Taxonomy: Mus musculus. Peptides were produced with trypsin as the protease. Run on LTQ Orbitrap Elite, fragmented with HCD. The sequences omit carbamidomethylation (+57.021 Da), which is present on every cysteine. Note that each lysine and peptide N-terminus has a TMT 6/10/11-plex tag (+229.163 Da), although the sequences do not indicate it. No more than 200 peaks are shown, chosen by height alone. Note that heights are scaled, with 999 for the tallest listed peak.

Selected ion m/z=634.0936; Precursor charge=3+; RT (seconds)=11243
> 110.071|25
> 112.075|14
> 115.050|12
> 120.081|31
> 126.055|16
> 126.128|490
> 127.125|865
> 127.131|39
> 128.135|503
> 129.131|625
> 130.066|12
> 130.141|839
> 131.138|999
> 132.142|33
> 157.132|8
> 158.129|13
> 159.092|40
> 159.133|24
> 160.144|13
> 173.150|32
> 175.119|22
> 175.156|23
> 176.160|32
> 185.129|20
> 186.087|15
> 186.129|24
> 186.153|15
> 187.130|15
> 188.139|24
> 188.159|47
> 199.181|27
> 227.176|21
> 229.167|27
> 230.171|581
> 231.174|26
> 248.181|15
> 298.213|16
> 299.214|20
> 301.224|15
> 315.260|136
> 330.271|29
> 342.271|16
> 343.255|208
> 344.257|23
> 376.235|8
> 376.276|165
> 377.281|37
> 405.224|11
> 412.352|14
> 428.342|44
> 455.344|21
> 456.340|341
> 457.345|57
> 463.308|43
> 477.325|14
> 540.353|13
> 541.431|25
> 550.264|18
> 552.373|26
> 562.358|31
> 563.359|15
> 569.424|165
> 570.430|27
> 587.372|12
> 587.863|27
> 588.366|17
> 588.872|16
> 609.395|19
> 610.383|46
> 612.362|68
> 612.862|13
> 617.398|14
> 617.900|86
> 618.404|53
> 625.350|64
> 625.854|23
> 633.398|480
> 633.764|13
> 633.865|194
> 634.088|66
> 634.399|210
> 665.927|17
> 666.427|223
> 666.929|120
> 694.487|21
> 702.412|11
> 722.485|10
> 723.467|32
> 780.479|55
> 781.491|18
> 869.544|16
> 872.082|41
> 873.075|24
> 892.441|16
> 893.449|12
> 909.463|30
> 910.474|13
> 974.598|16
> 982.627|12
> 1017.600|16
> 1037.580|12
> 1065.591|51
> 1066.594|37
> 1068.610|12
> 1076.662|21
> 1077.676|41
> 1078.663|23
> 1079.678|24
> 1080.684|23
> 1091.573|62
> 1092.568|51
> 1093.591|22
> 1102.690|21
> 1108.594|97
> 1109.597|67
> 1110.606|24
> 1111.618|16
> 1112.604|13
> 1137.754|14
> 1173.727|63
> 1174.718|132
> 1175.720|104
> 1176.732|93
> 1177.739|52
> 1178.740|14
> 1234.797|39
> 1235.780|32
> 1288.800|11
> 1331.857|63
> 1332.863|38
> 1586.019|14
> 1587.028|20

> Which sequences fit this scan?
ILIPPKGLFSK
Confidence: 99%

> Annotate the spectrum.
- 120.081: imm(F)
- 126.128: reporter ion
- 127.125: reporter ion
- 127.131: reporter ion
- 128.135: reporter ion
- 129.131: reporter ion
- 130.141: reporter ion
- 131.138: reporter ion
- 132.142: reporter ion M+1
- 199.181: int. LI-CO
- 227.176: int. LI
- 230.171: whole tag
- 231.174: whole tag M+1
- 315.260: a1
- 343.255: b1
- 344.257: b1 M+1
- 376.276: y1
- 377.281: y1 M+1
- 428.342: a2
- 456.340: b2
- 457.345: b2 M+1
- 463.308: y2
- 541.431: a3
- 552.373: int. PPK
- 569.424: b3
- 570.430: b3 M+1
- 609.395: y7-NH3 2+
- 610.383: y3
- 617.900: y7 2+
- 618.404: y7 2+ M+1
- 666.427: y8 2+
- 666.929: y8 2+ M+1
- 723.467: y4
- 780.479: y5
- 869.544: int. PPKGLF
- 1137.754: y6
- 1234.797: y7
- 1331.857: y8
- 1332.863: y8 M+1

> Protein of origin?
Splicing factor 3A subunit 1 (Sf3a1, Q8K4Z5), residues 218 to 228; the same sequence is also encoded elsewhere (other genes: 1).

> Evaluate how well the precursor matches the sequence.
The computed m/z is 634.0916; the error is therefore +3.2 ppm.